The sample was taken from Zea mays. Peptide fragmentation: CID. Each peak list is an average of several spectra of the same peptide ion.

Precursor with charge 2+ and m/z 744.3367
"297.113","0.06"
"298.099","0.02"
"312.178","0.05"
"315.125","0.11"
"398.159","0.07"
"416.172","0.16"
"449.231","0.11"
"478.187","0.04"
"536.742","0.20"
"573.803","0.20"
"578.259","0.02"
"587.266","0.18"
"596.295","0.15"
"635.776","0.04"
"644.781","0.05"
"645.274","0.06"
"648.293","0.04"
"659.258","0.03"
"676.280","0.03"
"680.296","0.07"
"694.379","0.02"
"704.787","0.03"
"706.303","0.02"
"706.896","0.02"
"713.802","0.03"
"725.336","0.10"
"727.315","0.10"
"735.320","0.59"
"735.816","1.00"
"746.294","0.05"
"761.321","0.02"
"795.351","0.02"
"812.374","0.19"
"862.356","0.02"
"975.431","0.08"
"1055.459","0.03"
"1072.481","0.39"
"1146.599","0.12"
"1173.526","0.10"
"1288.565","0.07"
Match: QADTPYSEFHHR
Estimated confidence: 99%
Calculated monoisotopic mass: 1486.6589 Da
Ions assigned: b_3-H2O at 297.11, b_3-NH3 at 298.10, y_2 at 312.18, b_3 at 315.13, b_4-H2O at 398.16, b_4 at 416.17, y_3 at 449.23, y_8²⁺ at 536.74, y_9-H2O²⁺ at 578.26, y_9²⁺ at 587.27, y_4 at 596.30, y_10-H2O²⁺ at 635.78, y_10²⁺ at 644.78, y_10²⁺ iso1 at 645.27, a_6 at 648.29, b_6-NH3 at 659.26, b_6 at 676.28, y_11²⁺ at 680.30, y_5 at 725.34, precursor-H2O²⁺ at 735.32, precursor-NH3²⁺ at 735.82, b_7-NH3 at 746.29, internal-PYSEFH at 761.32, y_6-NH3 at 795.35, y_6 at 812.37, y_7 at 975.43, y_8-NH3 at 1055.46, y_8 at 1072.48, y_9 at 1173.53, y_10 at 1288.57